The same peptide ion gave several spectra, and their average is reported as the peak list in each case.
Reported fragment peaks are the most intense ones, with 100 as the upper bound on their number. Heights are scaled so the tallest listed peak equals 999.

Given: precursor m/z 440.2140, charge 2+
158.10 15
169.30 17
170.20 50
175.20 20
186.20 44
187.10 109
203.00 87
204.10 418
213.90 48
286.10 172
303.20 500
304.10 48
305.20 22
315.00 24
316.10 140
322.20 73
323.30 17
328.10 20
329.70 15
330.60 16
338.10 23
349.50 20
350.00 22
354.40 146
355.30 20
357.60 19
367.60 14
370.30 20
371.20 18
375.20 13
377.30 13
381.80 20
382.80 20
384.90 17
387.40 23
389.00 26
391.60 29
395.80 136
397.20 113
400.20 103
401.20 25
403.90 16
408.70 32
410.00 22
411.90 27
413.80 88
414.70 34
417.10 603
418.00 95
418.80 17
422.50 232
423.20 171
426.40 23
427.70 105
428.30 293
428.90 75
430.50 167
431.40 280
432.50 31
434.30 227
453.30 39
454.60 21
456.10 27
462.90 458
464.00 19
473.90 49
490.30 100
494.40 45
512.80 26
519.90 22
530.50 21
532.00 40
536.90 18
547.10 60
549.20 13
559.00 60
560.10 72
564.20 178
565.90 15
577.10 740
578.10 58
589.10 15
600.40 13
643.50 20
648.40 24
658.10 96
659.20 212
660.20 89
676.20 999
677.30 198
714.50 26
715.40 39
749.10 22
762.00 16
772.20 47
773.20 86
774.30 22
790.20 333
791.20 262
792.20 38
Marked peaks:
m/z 204.10: y2 +NA
m/z 303.20: y3 +V
m/z 417.10: y4 +N
m/z 564.20: y5 +F
m/z 203.00: b2 +SD
m/z 316.10: b3 +L
m/z 462.90: b4 +F
m/z 577.10: b5 +N
m/z 676.20: b6 +V
m/z 790.20: b7 +N
m/z 286.10: y3-NH3
m/z 560.10: b5-NH3
m/z 658.10: b6-H2O
m/z 659.20: b6-NH3
m/z 772.20: b7-H2O
m/z 773.20: b7-NH3
m/z 431.40: prec-H2O 2+
m/z 418.00: y4 13C
m/z 464.00: b4 13C
m/z 578.10: b5 13C
m/z 660.20: b6-NH3 13C
Best candidate: SDLFNVNA (0.99)
Molecular formula: C38H58N10O14
Theoretical neutral mass: 878.4134 Da
Bond coverage: 6 of 7
Species: Escherichia coli
Order not fixed by the main ion series: S1-D2

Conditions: Organism(s): Escherichia coli. Fragmentation mode: CID. Low-resolution MS/MS; allow 0.5 m/z on fragment masses.